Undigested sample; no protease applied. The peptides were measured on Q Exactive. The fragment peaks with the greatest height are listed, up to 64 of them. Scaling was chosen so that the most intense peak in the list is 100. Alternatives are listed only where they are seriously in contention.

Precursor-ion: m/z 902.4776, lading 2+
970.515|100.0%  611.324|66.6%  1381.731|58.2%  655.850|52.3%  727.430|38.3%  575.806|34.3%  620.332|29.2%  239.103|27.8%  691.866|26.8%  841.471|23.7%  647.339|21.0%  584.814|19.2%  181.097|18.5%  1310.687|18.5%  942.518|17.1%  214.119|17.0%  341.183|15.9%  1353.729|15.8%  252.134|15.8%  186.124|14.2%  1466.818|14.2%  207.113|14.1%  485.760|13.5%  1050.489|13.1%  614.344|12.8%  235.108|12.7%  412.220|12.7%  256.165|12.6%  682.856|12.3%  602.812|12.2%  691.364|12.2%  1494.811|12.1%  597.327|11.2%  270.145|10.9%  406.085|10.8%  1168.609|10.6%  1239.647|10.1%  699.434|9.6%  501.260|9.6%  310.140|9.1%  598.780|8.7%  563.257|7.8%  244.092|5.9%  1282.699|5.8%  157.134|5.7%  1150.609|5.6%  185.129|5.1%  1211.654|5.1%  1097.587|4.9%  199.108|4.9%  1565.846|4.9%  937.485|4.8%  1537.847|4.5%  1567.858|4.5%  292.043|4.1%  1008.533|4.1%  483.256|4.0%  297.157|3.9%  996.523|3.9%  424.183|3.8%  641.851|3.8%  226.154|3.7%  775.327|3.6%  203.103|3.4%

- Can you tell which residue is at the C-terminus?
  Glycine (G)

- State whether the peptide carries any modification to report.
  No, there is none to report.

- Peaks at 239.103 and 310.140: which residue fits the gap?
  A residue mass of 71.037, that of alanine (A), matches the observed gap of 71.037.

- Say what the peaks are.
    157.134 AI-CO internal
  181.097 PT-H2O internal
  185.129 AI internal
  186.124 a2
  199.108 PT internal
  207.113 AY-CO internal
  214.119 b2
  235.108 AY internal
  239.103 y2
  244.092 NE internal
  252.134 PTA-H2O internal
  256.165 AAI internal
  270.145 PTA internal
  310.140 y3
  341.183 PTAA internal
  412.220 PTAAA internal
  485.760 b8^2
  501.260 b4
  575.806 b10-H2O^2
  584.814 b10^2
  611.324 b11-H2O^2
  614.344 b5
  620.332 b11^2
  647.339 b12-NH3^2
  655.850 b12^2
  682.856 b13-NH3^2
  691.364 b13^2
  699.434 a6
  727.430 b6
  841.471 b7
  942.518 a8
  970.515 b8
  1150.609 b10-H2O
  1168.609 b10
  1211.654 a11
  1239.647 b11
  1282.699 a12
  1310.687 b12
  1353.729 a13
  1381.731 b13
  1466.818 a14
  1494.811 b14
  1537.847 a15
  1565.846 b15

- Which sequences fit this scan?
  NVMRIINEPTAAAIAYG, 99%

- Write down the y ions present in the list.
  y2 and y3.

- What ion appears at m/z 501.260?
  m/z 501.260, ion b4, the first 4 residues (NVMR), charge 1+.

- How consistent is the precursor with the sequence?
  The theoretical m/z is 902.4747, which gives an error of +3.2 ppm.

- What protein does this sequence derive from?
  Endoplasmic reticulum chaperone BiP (Hspa5, P20029, Mus musculus), residues 195 to 211.